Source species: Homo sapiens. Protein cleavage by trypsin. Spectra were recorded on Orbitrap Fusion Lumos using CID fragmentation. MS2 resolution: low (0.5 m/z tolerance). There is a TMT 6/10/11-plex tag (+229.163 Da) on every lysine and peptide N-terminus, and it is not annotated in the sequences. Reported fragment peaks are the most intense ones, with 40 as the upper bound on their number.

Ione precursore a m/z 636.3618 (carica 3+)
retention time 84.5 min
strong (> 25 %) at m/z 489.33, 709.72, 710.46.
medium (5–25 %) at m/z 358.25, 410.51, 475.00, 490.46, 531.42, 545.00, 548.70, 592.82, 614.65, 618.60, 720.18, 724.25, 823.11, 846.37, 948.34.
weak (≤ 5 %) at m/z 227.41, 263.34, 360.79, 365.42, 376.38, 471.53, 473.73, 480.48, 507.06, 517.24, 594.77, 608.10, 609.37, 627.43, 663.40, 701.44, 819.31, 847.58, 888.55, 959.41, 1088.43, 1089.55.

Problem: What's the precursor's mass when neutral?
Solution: 1906.064 Da, from (m/z − 1.00728) × 3.

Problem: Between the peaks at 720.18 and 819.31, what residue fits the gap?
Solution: Peak-to-peak difference 99.13; matches valine (V), residue mass 99.07.

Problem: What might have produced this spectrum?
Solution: TFNQVEIKPEMI, 0.99

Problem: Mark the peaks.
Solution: 410.51 b5 2+, 475.00 b6 2+, 480.48 y6 2+, 489.33 y4, 490.46 y4 M+1, 531.42 b7 2+, 545.00 y7 2+, 709.72 b8 2+, 720.18 b4, 819.31 b5, 823.11 b10 2+, 846.37 y5, 888.55 b11 2+, 948.34 b6, 959.41 y6, 1088.43 y7, 1089.55 y7 M+1

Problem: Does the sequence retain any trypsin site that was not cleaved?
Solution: None.

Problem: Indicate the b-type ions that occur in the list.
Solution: b4, b5, b6, b7, b8, b10 and b11.